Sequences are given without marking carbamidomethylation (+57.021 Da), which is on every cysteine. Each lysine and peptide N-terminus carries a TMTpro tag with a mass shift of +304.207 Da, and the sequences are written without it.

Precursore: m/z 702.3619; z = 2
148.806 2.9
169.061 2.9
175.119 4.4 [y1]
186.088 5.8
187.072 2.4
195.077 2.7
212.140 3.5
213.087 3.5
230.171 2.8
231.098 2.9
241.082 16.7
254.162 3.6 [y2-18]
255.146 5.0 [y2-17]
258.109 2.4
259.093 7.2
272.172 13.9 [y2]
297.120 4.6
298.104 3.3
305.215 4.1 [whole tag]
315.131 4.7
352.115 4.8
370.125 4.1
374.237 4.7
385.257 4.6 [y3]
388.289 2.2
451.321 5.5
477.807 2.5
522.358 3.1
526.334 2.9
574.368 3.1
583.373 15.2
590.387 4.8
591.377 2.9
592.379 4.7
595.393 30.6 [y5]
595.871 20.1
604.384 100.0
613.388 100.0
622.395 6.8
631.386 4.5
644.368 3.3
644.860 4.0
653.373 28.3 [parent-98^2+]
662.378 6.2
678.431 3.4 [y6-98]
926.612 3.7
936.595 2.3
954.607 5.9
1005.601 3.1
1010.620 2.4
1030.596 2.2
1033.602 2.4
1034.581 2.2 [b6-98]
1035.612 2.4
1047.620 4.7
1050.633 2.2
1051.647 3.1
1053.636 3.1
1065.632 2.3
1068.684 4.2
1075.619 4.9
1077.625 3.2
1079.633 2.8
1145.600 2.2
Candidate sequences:
- S(+79.97)RT(+79.97)PLLPR, 99%
Modifications: phosphorylation on S1 and phosphorylation on T3
Formula: C49[13C]7H101N15[15N]2O20P2
Calculated mass: 1402.7060 Da
Matched intensity: 19%
Backbone bonds with an ion: 4 of 7
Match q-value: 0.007
Source protein: Serine/arginine repetitive matrix protein 2 (Srrm2, Q8BTI8)
Location: 1984-1991

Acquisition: Material from Mus musculus was analysed. The study tests whether chronic continuous hypoxia (11% oxygen) prevents neurodegeneration in a mouse Parkinson's disease model made by intrastriatal injection of alpha-synuclein preformed fibrils, with alpha-synuclein monomer as the control. Substantia nigra proteomes and phosphoproteomes from four groups (monomer or fibril injection, each under normoxia or hypoxia) were quantified by TMTpro multiplexing. Experimental condition: strain: C57BL/6J; material: substantia nigra; extract: phosphopeptide enrichment (Fe-NTA); method: TMTpro multiplex, Orbitrap LC-MS/MS; mixed conditions: alpha-synuclein monomer or preformed fibril injection, normoxia (21% oxygen) or hypoxia (11% oxygen). Proteins were subjected to digestion with trypsin. Peptide fragmentation: HCD.